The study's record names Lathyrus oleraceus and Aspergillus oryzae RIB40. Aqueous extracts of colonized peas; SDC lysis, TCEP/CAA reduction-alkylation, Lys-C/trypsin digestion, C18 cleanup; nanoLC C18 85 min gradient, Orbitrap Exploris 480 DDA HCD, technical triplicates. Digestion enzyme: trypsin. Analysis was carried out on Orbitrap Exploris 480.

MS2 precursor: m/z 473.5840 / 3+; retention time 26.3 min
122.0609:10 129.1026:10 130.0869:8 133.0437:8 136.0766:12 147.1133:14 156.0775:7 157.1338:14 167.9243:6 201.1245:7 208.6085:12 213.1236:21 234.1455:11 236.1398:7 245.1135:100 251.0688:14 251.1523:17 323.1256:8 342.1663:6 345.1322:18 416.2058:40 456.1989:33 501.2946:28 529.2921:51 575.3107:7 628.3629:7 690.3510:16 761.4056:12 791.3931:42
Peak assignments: 129.1026 -> y1-H2O, 130.0869 -> y1-NH3, 133.0437 -> immonium C(cam), 147.1133 -> y1, 208.6085 -> b3^2, 234.1455 -> y2, 416.2058 -> b3, 501.2946 -> a4, 529.2921 -> b4, 575.3107 -> y5, 628.3629 -> b5, 690.3510 -> y6, 791.3931 -> y7
First choice: RVC(cam)IVTDQNVSK
Estimated confidence: near certain
Mods: carbamidomethylation on C3 | Share of listed intensity explained: 47% | Protein match: hydroxyacid-oxoacid transhydrogenase (AO090003000243, Q2ULW4) | Residues: 98-109 | Measured neutral mass: 1417.730 Da | Stretches of unproven order: R1-C3, Q8-V10